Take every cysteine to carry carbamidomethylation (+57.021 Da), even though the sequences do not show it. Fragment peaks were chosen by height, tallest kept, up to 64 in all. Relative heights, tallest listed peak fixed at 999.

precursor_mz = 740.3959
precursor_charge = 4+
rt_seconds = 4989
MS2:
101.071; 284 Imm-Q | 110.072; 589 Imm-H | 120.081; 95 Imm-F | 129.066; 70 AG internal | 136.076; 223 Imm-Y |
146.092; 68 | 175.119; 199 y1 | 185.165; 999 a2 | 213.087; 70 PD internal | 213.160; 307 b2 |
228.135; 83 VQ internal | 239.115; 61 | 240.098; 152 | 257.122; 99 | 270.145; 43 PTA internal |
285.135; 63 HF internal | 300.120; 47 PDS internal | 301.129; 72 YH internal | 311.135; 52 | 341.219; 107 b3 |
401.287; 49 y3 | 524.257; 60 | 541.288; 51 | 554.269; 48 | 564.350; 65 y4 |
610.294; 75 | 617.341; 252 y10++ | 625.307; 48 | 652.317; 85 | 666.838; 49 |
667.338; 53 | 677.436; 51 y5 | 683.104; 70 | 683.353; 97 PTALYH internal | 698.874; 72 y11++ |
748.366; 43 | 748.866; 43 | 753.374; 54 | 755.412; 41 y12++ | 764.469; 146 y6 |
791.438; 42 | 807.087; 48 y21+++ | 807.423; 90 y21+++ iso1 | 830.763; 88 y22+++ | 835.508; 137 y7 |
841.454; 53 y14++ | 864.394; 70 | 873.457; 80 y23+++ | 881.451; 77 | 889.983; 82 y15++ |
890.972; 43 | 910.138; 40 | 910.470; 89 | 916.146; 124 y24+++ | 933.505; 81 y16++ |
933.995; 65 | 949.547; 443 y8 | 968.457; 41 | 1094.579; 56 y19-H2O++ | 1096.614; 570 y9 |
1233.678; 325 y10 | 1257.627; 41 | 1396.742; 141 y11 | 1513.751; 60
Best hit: LVQQAGRQPDSPTALYHFNASLYLLR (prob. 99%)
PTMs: none | Mass error: +1.1 ppm | Explained intensity: 79% | Bonds covered: 18 of 25 | Protein match: Myb-binding protein 1A (MYBBP1A, Q9BQG0) | Protein positions: 907-932

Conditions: In terms of species, the sample is from Homo sapiens. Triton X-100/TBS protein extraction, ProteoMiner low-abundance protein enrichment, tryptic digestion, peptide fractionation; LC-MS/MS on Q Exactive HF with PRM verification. Recorded for this sample: material: colon tissue; method: LC-MS/MS, Q Exactive HF. Proteolysis was carried out with trypsin. The fragmentation method was HCD.